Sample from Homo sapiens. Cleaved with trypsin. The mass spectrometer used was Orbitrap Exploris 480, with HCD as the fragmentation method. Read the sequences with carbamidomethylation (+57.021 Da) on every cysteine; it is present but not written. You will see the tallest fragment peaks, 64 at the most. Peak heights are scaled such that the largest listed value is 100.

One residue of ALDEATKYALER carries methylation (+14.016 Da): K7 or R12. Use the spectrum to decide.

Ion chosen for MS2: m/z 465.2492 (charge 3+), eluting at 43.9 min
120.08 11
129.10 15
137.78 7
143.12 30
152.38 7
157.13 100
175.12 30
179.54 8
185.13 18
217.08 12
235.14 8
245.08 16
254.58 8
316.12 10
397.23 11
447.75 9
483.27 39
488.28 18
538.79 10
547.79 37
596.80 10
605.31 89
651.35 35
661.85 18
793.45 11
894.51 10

The site is K7, that is, ALDEATK(me)YALER. Ion evidence (y1 at 175.12, y4 at 488.28 and y5 at 651.35) fits K7, not R12.

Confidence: very likely
Peak assignments: [(157.13, "a2"), (605.31, "y10^2+"), (483.27, "y8^2+"), (547.79, "y9^2+"), (651.35, "y5"), (175.12, "y1"), (661.85, "y11^2+"), (185.13, "b2"), (488.28, "y4"), (245.08, "internal-DE"), (217.08, "internal-DE-CO"), (397.23, "y6^2+"), (793.45, "y6"), (596.80, "y10-NH3^2+"), (538.79, "y9-H2O^2+"), (316.12, "internal-DEA"), (894.51, "y7"), (447.75, "y7^2+")]